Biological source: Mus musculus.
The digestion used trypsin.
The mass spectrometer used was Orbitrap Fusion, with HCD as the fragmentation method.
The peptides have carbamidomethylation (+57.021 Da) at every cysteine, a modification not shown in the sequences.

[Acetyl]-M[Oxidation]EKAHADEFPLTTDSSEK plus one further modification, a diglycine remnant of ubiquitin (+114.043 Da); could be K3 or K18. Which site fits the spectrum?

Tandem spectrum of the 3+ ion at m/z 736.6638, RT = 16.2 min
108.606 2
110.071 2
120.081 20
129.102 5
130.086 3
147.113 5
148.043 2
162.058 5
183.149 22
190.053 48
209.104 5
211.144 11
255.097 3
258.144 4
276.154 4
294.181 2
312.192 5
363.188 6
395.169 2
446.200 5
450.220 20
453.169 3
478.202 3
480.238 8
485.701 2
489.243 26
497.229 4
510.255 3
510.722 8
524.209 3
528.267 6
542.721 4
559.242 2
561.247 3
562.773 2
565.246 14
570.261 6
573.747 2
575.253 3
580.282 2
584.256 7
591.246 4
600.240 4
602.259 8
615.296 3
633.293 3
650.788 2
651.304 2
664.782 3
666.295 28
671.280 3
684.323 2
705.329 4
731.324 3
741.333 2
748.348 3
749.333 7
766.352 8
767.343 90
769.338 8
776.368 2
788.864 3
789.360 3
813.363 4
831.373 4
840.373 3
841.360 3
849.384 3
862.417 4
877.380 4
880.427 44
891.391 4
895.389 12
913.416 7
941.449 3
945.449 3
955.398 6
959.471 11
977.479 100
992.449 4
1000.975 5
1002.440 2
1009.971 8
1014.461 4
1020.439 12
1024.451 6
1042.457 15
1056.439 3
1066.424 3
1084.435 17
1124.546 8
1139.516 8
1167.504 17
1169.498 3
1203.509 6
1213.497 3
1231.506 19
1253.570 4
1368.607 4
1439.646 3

The site is K3: [Acetyl]-M[Oxidation]EK[GG]AHADEFPLTTDSSEK. K3 accounts for y7 at 767.343, y8 at 880.427 and y9 at 977.479, which K18 cannot do.

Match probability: 0.99
Assignments: 147.113: y1; 276.154: y2; 363.188: y3; 450.220: y4; 565.246: y5; 666.295: y6; 767.343: y7; 880.427: y8; 977.479: y9; 489.243: y9++; 1124.546: y10; 562.773: y10++; 1368.607: y12; 1439.646: y13; 788.864: y14++; 945.449: y16++; 1009.971: y17++; 190.053: b1; 769.338: b5; 840.373: b6; 955.398: b7; 478.202: b7++; 1084.435: b8; 542.721: b8++; 1231.506: b9; 664.782: b10++; 129.102: y1-H2O; 130.086: y1-NH3; 258.144: y2-H2O; 749.333: y7-H2O; 862.417: y8-H2O; 959.471: y9-H2O; 480.238: y9-H2O++; 1000.975: y17-H2O++; 255.097: b2-CH4SO; 705.329: b5-CH4SO; 776.368: b6-CH4SO; 891.391: b7-CH4SO; 1020.439: b8-CH4SO; 1066.424: b8-H2O; 1167.504: b9-CH4SO; 1213.497: b9-H2O; 813.363: b13-H2O++; 162.058: a1; 741.333: a5; 1056.439: a8; 1203.509: a9; 183.149: internal-PL-CO; 209.104: internal-AH; 211.144: internal-PL; 294.181: internal-PLT-H2O; 312.192: internal-PLT; 395.169: internal-AHAD; 528.267: internal-PLTTD; 580.282: internal-EK[GG]AH; 615.296: internal-PLTTDS; 110.071: imm(H); 120.081: imm(F); 789.360: y14++ isotope